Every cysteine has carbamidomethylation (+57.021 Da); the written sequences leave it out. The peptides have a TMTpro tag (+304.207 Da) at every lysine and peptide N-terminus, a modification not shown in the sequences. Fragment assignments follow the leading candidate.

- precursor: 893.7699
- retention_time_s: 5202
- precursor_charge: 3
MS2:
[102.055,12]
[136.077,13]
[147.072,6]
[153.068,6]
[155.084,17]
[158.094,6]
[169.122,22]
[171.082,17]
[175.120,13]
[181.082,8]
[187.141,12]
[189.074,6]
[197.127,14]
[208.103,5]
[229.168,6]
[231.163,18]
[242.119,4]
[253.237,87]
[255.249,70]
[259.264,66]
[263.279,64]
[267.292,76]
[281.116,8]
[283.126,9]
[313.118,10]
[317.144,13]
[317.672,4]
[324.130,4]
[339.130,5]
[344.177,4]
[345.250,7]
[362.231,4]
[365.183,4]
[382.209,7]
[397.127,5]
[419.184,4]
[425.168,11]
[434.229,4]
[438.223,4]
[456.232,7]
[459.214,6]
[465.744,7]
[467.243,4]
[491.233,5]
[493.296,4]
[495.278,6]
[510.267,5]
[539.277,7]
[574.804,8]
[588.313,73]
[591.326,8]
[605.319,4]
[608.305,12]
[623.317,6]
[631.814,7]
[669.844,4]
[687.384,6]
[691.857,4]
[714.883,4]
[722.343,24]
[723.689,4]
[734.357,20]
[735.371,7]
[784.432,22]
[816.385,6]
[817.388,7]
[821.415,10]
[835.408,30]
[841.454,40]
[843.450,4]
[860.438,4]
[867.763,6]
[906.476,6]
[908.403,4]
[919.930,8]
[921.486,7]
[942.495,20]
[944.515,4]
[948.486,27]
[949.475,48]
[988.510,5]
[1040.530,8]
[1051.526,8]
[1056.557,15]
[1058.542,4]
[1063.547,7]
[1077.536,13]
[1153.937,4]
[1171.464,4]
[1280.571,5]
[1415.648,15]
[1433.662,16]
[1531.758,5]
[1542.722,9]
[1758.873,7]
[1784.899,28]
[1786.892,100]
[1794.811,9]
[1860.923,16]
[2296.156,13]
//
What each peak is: y1 at 175.12, y4 at 434.23, y6 at 588.31, y7 at 687.38, y8 at 784.43, y9 at 841.45, y10 at 942.50, y11 at 1056.56, b1 at 362.23, b3 at 605.32, b4 at 734.36, b5 at 835.41, b6 at 948.49, b7 at 1077.54, y1-NH3 at 158.09, b5-H2O at 817.39, GSTA internal at 317.14, PVPGST internal at 539.28, E immonium at 102.06
First choice: GNEETLEADCTVNTGPVPGSTAR
Confidence in the match: 99%
Could also be: -
Backbone bonds with an ion: 14 of 22
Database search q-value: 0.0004
Observed mass: 2678.288 Da
Order taken from the database: N2-E3, A8-V12, P18-G19, S20-A22

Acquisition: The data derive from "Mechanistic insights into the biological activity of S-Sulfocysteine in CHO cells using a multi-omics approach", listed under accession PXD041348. The biological source of the sample is Cricetulus griseus. Conditions of this sample: run type: fraction series; strain: CHO-K1 GS; material: cells; extract: tryptic peptides, high pH reversed-phase fraction; fraction: fraction 1. The digestion used trypsin. Acquisition was done on timsTOF Pro.